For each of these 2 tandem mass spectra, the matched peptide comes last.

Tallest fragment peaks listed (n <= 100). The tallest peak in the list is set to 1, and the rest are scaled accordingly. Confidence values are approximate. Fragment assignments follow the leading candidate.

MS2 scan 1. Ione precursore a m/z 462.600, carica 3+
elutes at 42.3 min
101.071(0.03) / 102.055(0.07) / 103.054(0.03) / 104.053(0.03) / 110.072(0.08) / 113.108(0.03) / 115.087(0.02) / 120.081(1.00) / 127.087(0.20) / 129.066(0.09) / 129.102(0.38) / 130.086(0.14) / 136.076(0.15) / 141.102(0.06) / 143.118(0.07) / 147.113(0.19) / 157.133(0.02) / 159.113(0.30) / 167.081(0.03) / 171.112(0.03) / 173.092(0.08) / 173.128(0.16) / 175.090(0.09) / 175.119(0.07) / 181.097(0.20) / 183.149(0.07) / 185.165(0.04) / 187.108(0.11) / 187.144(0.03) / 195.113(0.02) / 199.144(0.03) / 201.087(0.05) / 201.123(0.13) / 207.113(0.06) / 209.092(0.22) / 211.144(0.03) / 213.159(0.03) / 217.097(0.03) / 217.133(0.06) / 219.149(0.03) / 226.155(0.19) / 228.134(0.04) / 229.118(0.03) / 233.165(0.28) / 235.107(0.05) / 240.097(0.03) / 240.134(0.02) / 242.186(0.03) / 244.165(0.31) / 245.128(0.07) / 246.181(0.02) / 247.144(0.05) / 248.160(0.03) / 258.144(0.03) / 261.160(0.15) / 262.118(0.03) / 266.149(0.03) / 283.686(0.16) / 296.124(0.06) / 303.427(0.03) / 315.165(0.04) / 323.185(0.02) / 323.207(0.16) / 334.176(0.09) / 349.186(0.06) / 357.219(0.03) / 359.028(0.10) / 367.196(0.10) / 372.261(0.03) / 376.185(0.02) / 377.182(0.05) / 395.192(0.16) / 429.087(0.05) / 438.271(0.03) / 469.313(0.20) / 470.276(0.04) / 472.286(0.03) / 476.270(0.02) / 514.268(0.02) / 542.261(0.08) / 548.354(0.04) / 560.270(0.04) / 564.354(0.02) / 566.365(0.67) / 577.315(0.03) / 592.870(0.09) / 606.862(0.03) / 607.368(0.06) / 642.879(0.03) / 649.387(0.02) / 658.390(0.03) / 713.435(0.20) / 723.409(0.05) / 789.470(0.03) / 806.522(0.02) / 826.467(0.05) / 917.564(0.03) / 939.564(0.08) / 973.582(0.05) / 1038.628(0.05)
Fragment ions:
147.113: y(1)+ +K
244.165: y(2)+ +P
372.261: y(3)+ +K
469.313: y(4)+ +P
566.365: y(5)+ +P
283.686: y(5)++
713.435: y(6)+ +F
357.219: y(6)++
973.582: y(8)+ +FI
560.270: b(5)+
129.102: y(1)-H2O+
130.086: y(1)-NH3+
226.155: y(2)-H2O+
209.092: b(2)-H2O+
296.124: b(3)-H2O+
395.192: b(4)-H2O+
542.261: b(5)-H2O+
102.055: a(1)+
323.207: int(PPK)
334.176: int(SVF)
470.276: int(FPPK)
120.081: immonium F
ID: EPSVFIFPPKPK
Reliability: 99%

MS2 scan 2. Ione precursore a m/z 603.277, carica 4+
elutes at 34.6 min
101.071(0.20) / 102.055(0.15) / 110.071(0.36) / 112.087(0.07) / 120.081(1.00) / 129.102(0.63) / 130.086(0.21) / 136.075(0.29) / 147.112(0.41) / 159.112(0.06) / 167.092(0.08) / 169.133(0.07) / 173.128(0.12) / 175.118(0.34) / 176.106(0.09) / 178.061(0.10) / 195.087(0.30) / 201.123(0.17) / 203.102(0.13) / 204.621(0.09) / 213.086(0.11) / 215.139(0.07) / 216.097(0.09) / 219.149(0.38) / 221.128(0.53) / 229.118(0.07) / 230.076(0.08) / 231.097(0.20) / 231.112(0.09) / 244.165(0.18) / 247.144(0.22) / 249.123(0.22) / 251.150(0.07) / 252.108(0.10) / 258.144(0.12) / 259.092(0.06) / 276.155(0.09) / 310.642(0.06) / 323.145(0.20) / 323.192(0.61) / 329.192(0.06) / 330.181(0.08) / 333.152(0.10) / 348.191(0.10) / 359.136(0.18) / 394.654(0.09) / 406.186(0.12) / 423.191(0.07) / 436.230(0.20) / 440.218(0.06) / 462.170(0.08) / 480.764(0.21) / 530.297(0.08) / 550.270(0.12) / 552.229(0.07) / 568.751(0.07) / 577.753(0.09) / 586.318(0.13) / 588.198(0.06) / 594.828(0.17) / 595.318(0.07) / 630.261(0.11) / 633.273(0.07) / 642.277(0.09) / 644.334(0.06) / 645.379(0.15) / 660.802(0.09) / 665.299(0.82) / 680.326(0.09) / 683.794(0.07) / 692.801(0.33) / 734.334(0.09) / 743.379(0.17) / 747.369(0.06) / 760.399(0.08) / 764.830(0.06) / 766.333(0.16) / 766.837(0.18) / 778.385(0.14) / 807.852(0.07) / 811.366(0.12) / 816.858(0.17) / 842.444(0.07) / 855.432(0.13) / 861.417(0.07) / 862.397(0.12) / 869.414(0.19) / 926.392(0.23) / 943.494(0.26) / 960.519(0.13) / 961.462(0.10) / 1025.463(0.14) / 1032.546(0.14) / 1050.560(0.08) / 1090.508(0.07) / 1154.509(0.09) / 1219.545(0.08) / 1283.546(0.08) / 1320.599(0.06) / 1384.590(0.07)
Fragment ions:
147.112: y(1)+ +K
276.155: y(2)+ +E
423.191: y(3)+ +M[+15.9949]
552.229: y(4)+ +E
680.326: y(5)+ +K
811.366: y(6)+ +M
406.186: y(6)++
926.392: y(7)+ +D
1025.463: y(8)+ +V
1154.509: y(9)+ +E
577.753: y(9)++
1283.546: y(10)+ +E
642.277: y(10)++
1384.590: y(11)+ +T
692.801: y(11)++
766.333: y(12)++ +F
816.858: y(13)++ +T
195.087: b(2)+ +GH
252.108: b(3)+ +G
323.145: b(4)+ +A
436.230: b(5)+ +I
550.270: b(6)+ +N
665.299: b(7)+ +D
333.152: b(7)++
778.385: b(8)+ +L
440.218: b(9)++ +T
129.102: y(1)-H2O+
130.086: y(1)-NH3+
258.144: y(2)-H2O+
747.369: y(6)-CH4SO+
961.462: y(8)-CH4SO+
1090.508: y(9)-CH4SO+
568.751: y(9)-H2O++
1219.545: y(10)-CH4SO+
633.273: y(10)-H2O++
1320.599: y(11)-CH4SO+
660.802: y(11)-CH4SO++
683.794: y(11)-H2O++
807.852: y(13)-H2O++
861.417: b(9)-H2O+
862.397: b(9)-NH3+
734.334: b(14)-NH3++
167.092: a(2)+
201.123: int(DL-CO)
203.102: int(TE-CO)
213.086: int(TE-H2O)
215.139: int(LT)
221.128: int(TF-CO)
229.118: int(DL)
230.076: int(ND)
231.097: int(TE)
231.112: int(TF-H2O)
249.123: int(TF)
259.092: int(EE)
102.055: immonium E
110.071: immonium H
120.081: immonium F
766.837: y(12)++ iso1
ID: GHGAINDLTFTEEVDMKEM[+15.9949]EK
Reliability: 99%

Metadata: Cleavage enzyme: trypsin. Instrument | Q Exactive HF-X.